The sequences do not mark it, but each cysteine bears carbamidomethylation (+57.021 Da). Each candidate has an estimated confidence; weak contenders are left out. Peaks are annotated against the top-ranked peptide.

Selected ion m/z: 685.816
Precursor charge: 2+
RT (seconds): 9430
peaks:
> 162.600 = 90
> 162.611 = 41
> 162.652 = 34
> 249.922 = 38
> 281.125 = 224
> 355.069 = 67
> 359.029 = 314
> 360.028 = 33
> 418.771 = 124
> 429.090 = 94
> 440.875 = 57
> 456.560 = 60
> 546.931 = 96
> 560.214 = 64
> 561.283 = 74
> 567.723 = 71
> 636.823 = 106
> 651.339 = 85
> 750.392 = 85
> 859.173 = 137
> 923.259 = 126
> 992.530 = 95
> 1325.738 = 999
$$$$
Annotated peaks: y5 at 651.339; y6 +V at 750.392; y8 +EL at 992.530; b3-H3PO4 at 281.125; prec-H3PO4(2+) at 636.823
Rank 1: S[Phospho]PNELVEDLFK
Match confidence: 0.90
Modifications: phosphorylation on S1 | Intensity explained: 19% | Source protein: NSFL1 cofactor p47 (nsfl1c, A0A6P6MNB7)

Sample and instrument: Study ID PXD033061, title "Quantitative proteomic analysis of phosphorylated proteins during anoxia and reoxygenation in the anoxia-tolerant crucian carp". Sample organism: Carassius carassius. Sample conditions: material: brain; extract: phosphopeptides (TiO2 enrichment). The peptides result from digestion with trypsin. These spectra were measured on Q Exactive.